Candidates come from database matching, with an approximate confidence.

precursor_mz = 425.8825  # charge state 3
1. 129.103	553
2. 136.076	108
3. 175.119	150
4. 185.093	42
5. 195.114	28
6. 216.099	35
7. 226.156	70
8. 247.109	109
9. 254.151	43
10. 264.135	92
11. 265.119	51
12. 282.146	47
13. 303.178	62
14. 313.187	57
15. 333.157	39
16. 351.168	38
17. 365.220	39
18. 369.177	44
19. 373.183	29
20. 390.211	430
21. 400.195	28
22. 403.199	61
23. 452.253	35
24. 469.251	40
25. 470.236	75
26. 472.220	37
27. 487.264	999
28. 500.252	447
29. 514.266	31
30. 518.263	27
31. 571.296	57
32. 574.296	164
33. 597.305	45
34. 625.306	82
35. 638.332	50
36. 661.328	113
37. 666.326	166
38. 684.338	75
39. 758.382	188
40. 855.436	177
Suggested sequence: EYKPPSSPSQR, probability 99%
Formula: C55H86N16O19; Calculated monoisotopic mass: 1274.6255 Da; Error: +0.1 ppm; Backbone bonds with an ion: 8 of 10; Residues whose order the peaks leave open: E1-K3
Peak assignments:
1. 129.103	553 [?]
2. 136.076	108 [Imm-Y]
3. 175.119	150 [y_1]
4. 185.093	42 [PS internal]
5. 195.114	28 [PP internal]
6. 216.099	35 [SQ internal]
7. 226.156	70 [KP internal]
8. 247.109	109 [?]
9. 254.151	43 [?]
10. 264.135	92 [PPS-H2O internal]
11. 265.119	51 [a_2]
12. 282.146	47 [PPS internal]
13. 303.178	62 [y_2]
14. 313.187	57 [?]
15. 333.157	39 [?]
16. 351.168	38 [?]
17. 365.220	39 [?]
18. 369.177	44 [PPSS internal]
19. 373.183	29 [y_3-NH3]
20. 390.211	430 [y_3]
21. 400.195	28 [?]
22. 403.199	61 [b_3-H2O]
23. 452.253	35 [?]
24. 469.251	40 [y_4-H2O]
25. 470.236	75 [y_4-NH3]
26. 472.220	37 [?]
27. 487.264	999 [y_4]
28. 500.252	447 [b_4-H2O]
29. 514.266	31 [?]
30. 518.263	27 [b_4]
31. 571.296	57 [?]
32. 574.296	164 [y_5]
33. 597.305	45 [b_5-H2O]
34. 625.306	82 [?]
35. 638.332	50 [?]
36. 661.328	113 [y_6]
37. 666.326	166 [?]
38. 684.338	75 [b_6-H2O]
39. 758.382	188 [y_7]
40. 855.436	177 [y_8]

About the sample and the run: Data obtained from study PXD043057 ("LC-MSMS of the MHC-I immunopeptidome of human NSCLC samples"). The sample was prepared from Homo sapiens. Experimental condition: material: lung tumor tissue; clinical group: non-small cell lung carcinoma; extract: MHC class I immunoprecipitation (W6/32), eluted peptides. Note that the peptides were measured with no protease digestion. Instrument used: orbitrap.